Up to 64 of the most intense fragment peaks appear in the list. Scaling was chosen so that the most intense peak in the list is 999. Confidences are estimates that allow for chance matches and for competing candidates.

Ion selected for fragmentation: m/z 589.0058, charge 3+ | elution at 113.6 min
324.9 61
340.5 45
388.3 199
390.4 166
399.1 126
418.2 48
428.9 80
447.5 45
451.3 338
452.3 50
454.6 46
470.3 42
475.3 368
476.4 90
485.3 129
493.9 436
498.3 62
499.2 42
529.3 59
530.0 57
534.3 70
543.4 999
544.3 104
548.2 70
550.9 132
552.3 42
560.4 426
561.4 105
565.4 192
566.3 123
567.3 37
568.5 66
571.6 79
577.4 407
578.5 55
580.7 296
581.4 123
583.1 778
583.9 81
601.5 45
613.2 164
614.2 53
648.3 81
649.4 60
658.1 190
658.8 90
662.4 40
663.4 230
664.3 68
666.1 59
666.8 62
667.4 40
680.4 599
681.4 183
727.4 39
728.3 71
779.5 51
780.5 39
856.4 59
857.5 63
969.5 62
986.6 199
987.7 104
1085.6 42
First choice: [TMTpro]-LGLPGDEVDNK[TMTpro] [very strong, 99%]
Modified residues: a TMTpro tag on the N-terminus and a TMTpro tag on K11
Chemical formula: C65[13C]14H131N15[15N]4O25
From protein: DNA-dependent protein kinase catalytic subunit (PRKDC, P78527)
Taxon: Homo sapiens
Peak labels: 451.3 is y1, 565.4 is y2, 680.4 is y3, 779.5 is y4, 418.2 is b1, 475.3 is b2, 857.5 is b6, 986.6 is b7, 493.9 is b7²⁺, 1085.6 is b8, 543.4 is b8²⁺, 658.1 is b10²⁺, 662.4 is y3-H2O, 663.4 is y3-NH3, 667.4 is b4-H2O, 560.4 is a3, 390.4 is y4²⁺ or a1, 583.1 is precursor-H2O³⁺, 452.3 is y1 13C, 476.4 is b2 13C, 664.3 is y3-NH3 13C, 681.4 is y3 13C, 987.7 is b7 13C

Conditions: The sample material stems from Homo sapiens. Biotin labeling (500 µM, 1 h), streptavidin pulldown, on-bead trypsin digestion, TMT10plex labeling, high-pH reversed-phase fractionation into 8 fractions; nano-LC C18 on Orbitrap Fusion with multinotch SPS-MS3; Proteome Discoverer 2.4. Sample details: strain: HEK293A; material: cells; extract: streptavidin pulldown of biotinylated proteins; multiplexed conditions: Galphaq(Q209L)-TurboID, Galphaq(wild type)-TurboID, TurboID-CaaX control. Proteolysis was carried out with trypsin. Recorded with CID fragmentation (instrument: Orbitrap Fusion). Fragment m/z values are accurate only to about 0.5.